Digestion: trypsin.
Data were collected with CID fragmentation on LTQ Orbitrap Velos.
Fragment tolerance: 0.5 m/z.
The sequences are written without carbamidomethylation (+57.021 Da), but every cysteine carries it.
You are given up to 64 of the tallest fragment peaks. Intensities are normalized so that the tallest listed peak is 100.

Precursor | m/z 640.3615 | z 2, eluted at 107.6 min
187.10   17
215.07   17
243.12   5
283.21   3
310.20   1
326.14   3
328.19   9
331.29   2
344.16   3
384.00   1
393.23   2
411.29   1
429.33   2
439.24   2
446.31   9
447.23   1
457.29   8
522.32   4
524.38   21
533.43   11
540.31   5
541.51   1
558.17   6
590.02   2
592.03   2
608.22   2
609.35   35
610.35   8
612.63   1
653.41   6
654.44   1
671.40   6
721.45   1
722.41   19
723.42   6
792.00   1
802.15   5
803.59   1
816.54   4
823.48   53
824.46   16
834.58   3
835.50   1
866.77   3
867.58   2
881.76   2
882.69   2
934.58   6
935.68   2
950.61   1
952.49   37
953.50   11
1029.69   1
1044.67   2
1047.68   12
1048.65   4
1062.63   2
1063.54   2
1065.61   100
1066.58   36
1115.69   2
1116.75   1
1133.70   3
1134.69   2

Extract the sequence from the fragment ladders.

The precursor, m/z 640.3615 with charge state 2+, has neutral mass 1278.708 Da.

y series, read from the C-terminus, starting from water plus a proton (19.018):
y? 331.29: +312.27 = a mass that would fit R + R
y? 446.31: +115.02 = D
y? 609.35: +163.04 = Y
y? 722.41: +113.06 = L/I
y? 823.48: +101.07 = T
y? 952.49: +129.01 = E
y? 1065.61: +113.12 = L/I
What is left from the last y ion to MH+: 214.11 = perhaps D + V, or L/I + T (order unknown)

b series (read from the N-terminus; start 1.007, a proton):
b2 215.07: +214.06 = perhaps D + V, or L/I + T (order unknown)
b3 328.19: +113.12 = L/I
b4 457.29: +129.10 = E
b5 558.17: +100.88 = T
b6 671.40: +113.23 = L/I
b7 834.58: +163.18 = Y
b9 1062.63: +228.05 = perhaps D + L/I, or E + V, or M + P, or N + N (order unknown)
b10 1133.70: +71.07 = A
What remains between the final b ion and the whole peptide (MH+, less water)? 128.01 = K/Q

Between the cleavages of b 1062.63 and y 331.29, by the precursor mass: 113.20 = L/I

Reading, N- to C-terminus: [214.06]LETLYDLA(K/Q) (unresolved stretches are given as masses). Each L may be isoleucine.

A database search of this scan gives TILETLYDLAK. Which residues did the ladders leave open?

214.06: TI, 214.132 by calculation
Total: 1278.707 Da calculated, 1278.708 Da from the precursor.

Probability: 0.99
Interpreted peaks: 187.10 is a2, 215.07 is b2, 328.19 is b3, 331.29 is y3, 446.31 is y4, 447.23 is y4 13C, 457.29 is b4, 524.38 is y9-H2O^2, 533.43 is y9^2, 540.31 is b5-H2O, 541.51 is b5-H2O 13C, 558.17 is b5, 609.35 is y5, 610.35 is y5 13C, 653.41 is b6-H2O, 654.44 is b6-H2O 13C, 671.40 is b6, 722.41 is y6, 723.42 is y6 13C, 816.54 is b7-H2O, 823.48 is y7, 824.46 is y7 13C, 834.58 is b7, 835.50 is b7 13C, 934.58 is y8-H2O, 935.68 is y8-H2O 13C, 952.49 is y8, 953.50 is y8 13C, 1062.63 is b9, 1065.61 is y9, 1066.58 is y9 13C, 1133.70 is b10, 1134.69 is b10 13C